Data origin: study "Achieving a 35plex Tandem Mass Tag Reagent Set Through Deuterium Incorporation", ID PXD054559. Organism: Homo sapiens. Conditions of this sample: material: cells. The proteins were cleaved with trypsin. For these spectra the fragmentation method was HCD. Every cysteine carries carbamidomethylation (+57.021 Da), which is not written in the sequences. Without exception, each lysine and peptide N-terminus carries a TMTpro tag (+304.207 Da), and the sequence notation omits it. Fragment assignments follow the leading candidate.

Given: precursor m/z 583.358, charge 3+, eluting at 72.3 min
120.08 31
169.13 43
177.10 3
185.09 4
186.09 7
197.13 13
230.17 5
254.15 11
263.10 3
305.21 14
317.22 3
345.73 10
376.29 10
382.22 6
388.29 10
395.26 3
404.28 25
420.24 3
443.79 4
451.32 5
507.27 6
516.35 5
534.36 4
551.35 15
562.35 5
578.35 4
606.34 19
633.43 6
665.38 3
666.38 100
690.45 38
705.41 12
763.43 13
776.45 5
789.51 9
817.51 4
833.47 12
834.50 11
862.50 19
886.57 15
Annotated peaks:
mz,ion
451.32,y1 +K
534.36,y2 +T(-18.01)
633.43,y3 +V
317.22,y3^2
690.45,y4 +G
345.73,y4^2
789.51,y5 +V
395.26,y5^2
886.57,y6 +P
443.79,y6^2
404.28,b1 +V
551.35,b2 +F
666.38,b3 +D
763.43,b4 +P
862.50,b5 +V
516.35,y2-H2O
376.29,a1
834.50,a5
169.13,PV-CO internal
197.13,PV internal
254.15,PVG internal
263.10,FD internal
120.08,imm. F
305.21,intact tag
ID: VFDPVPVGVT(-18.01)K, 0.90
PTMs: dehydration on T10
Calculated monoisotopic mass: 1747.0529 Da
Explained intensity: 79%
Bonds covered: 10 of 10
Protein: ATP-dependent RNA helicase A (DHX9, Q08211)
Position in protein: 698-708
Order not shown by the fragments: none